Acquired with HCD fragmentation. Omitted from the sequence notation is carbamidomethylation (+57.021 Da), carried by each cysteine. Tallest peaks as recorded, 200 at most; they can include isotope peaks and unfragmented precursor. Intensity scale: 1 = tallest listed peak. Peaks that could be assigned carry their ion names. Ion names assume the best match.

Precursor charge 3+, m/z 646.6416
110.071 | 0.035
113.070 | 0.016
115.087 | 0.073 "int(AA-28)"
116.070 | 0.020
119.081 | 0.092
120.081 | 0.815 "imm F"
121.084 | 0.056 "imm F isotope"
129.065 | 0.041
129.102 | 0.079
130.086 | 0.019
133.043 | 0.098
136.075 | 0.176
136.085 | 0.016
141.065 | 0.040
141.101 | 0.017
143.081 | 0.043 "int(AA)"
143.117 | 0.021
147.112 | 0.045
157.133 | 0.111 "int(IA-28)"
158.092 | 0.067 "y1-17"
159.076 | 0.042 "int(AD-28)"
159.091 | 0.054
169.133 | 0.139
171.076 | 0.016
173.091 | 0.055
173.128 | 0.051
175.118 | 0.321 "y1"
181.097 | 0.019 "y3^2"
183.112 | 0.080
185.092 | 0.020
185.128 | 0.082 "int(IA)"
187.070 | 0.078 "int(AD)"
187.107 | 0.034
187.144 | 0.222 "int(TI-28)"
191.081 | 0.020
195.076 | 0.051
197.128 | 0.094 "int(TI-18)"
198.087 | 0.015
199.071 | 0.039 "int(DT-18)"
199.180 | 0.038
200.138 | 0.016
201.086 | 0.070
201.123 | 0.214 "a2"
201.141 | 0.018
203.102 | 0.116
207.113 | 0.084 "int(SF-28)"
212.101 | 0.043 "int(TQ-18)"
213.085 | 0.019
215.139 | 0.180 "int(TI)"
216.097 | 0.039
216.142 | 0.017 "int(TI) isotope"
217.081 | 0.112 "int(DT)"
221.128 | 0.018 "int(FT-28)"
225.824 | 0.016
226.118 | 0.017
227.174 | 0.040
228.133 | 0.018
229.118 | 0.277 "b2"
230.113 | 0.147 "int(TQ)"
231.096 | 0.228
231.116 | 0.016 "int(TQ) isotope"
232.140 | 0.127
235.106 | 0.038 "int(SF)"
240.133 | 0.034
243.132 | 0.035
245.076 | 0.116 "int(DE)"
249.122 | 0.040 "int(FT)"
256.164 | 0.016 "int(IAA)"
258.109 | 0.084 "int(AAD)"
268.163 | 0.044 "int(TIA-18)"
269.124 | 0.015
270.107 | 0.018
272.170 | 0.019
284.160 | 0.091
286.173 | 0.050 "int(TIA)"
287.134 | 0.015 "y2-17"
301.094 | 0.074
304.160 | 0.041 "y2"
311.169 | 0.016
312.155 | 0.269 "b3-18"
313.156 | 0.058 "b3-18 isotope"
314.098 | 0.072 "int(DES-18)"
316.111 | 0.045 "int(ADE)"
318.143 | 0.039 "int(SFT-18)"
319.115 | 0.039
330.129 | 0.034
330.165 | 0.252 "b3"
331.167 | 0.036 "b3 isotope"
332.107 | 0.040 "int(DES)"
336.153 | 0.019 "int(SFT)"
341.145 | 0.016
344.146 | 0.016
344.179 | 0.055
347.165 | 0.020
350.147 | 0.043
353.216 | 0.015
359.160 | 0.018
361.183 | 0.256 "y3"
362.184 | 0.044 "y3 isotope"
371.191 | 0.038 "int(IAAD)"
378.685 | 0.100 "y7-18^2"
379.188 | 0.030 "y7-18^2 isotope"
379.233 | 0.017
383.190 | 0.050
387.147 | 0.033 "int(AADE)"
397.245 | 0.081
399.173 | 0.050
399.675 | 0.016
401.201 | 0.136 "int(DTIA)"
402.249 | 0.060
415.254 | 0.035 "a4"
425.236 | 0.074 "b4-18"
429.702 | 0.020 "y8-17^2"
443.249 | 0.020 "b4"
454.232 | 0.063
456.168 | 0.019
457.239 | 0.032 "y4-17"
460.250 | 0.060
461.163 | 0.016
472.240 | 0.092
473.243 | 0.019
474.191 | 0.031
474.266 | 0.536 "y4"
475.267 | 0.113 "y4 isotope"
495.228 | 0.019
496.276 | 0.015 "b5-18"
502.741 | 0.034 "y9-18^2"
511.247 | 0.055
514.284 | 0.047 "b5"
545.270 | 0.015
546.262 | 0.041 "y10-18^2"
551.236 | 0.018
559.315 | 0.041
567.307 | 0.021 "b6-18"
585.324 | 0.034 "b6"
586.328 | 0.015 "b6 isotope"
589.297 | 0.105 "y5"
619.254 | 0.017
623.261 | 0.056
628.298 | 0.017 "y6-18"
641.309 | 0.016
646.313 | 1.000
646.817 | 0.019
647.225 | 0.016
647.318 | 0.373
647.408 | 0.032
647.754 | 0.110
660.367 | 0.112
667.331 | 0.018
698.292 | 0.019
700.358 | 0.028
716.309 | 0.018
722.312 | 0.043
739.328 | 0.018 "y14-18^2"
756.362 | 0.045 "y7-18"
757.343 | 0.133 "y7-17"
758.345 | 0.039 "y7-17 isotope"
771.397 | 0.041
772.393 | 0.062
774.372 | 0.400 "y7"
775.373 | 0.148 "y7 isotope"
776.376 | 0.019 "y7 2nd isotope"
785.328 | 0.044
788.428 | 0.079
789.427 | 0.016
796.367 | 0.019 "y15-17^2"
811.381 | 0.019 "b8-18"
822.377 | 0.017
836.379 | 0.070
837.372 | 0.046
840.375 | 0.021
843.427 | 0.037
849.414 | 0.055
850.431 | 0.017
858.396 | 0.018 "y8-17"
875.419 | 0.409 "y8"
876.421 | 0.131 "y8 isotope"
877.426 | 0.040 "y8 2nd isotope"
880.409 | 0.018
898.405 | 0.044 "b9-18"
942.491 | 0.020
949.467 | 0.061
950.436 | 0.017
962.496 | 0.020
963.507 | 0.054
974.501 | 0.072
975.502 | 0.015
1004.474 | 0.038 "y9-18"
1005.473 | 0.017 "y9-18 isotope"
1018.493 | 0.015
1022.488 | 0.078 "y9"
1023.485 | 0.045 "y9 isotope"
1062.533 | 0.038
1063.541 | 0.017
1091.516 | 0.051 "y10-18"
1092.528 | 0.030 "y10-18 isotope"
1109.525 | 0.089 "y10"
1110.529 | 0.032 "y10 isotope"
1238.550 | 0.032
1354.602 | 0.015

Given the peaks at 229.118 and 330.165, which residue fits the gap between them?
The gap is 101.047, which matches threonine (T), residue mass 101.048.

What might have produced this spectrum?
- IDTIAADESFTQGDLGER (0.99)
Likely also present: TELLNVCMNAK [z=2] - 147.112 y1; 231.096 b2; 344.179 b3; 623.261 y5; 836.379 y7; 1062.533 y9